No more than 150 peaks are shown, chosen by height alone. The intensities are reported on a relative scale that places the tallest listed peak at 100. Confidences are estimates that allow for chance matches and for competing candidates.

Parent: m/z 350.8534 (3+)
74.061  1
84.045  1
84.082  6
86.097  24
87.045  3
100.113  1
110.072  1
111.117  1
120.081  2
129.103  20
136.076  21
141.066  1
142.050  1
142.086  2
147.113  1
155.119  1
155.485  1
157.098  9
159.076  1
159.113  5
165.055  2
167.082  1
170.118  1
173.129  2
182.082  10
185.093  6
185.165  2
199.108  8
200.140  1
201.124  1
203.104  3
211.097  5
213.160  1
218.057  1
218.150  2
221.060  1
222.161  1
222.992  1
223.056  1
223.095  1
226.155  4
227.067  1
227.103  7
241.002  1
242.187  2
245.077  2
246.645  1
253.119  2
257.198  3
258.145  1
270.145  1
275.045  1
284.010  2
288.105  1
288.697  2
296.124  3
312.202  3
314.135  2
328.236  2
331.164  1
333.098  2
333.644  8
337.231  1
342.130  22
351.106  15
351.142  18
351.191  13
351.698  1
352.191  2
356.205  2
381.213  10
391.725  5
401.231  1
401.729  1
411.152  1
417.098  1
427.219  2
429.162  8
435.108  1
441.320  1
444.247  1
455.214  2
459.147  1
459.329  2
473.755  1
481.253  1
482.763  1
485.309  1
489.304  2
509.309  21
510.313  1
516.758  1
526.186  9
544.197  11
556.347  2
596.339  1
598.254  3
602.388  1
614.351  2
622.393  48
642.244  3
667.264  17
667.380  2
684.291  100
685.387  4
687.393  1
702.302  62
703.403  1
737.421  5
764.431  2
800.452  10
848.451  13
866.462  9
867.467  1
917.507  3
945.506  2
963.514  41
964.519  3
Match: SPEDIKKAY
Match probability: 99%
Other contenders: n/a
Mods: none | Monoisotopic mass: 1049.5393 Da | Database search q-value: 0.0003 | Neutral mass: 1049.538 Da | Residues whose order the peaks leave open: none
Peak assignments: 84.05 [immonium E-H2O] | 84.08 [immonium K-NH3] | 86.10 [immonium L/I] | 136.08 [immonium Y] | 157.10 [a2] | 167.08 [b2-H2O] | 182.08 [y1] | 185.09 [b2] | 246.65 [y4-NH3 2+] | 253.12 [y2] | 296.12 [b3-H2O] | 314.14 [b3] | 328.24 [int KKA] | 342.13 [int PED] | 381.21 [y3] | 411.15 [b4-H2O] | 429.16 [b4] | 441.32 [int IKKA] | 455.21 [int PEDI] | 485.31 [int DIKK] | 509.31 [y4] | 510.31 [y4 13C] | 622.39 [y5] | 737.42 [y6] | 848.45 [y7-H2O] | 866.46 [y7] | 867.47 [y7 13C] | 945.51 [y8-H2O] | 963.51 [y8] | 964.52 [y8 13C]

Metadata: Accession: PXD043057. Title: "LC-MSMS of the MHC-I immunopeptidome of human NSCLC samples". Organism: Homo sapiens. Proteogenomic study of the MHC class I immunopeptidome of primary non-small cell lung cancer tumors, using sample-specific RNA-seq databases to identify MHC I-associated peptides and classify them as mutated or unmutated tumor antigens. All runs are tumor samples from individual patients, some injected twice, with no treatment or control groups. Recorded for this sample: material: lung tumor tissue; clinical group: non-small cell lung carcinoma; extract: MHC class I immunoprecipitation (W6/32), eluted peptides. Protease digestion: not performed. The peptides were measured on orbitrap.